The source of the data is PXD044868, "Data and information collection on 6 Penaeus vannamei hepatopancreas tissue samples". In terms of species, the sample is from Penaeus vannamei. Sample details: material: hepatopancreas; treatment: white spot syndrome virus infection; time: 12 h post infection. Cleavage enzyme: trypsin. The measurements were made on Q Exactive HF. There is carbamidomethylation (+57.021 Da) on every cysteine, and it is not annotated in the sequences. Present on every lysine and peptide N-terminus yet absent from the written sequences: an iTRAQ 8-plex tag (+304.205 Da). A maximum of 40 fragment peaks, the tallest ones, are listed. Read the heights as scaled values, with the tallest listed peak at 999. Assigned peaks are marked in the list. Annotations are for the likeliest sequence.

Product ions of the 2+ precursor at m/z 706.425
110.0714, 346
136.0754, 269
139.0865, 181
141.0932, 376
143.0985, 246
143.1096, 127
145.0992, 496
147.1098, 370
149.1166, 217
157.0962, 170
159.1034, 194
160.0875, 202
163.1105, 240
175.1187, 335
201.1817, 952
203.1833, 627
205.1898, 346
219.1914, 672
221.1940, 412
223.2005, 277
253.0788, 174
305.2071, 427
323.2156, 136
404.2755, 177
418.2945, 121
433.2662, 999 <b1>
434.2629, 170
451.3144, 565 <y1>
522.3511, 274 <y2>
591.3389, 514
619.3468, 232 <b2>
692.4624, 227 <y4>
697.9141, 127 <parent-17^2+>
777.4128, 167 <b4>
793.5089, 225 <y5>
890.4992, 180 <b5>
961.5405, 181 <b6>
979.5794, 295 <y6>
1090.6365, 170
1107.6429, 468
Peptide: QWTGLAK
Est. probability: 99%
Molecular formula: C51[13C]14H106N16[15N]2O16 | Calculated monoisotopic mass: 1410.8445 Da | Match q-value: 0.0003 | From protein: Phospholipid scramblase (C7M84_011595, A0A3R7M1A4) | Location: 176-182 | Organism: Penaeus vannamei | Precursor neutral mass: 1410.835 Da | Order not shown by the fragments: none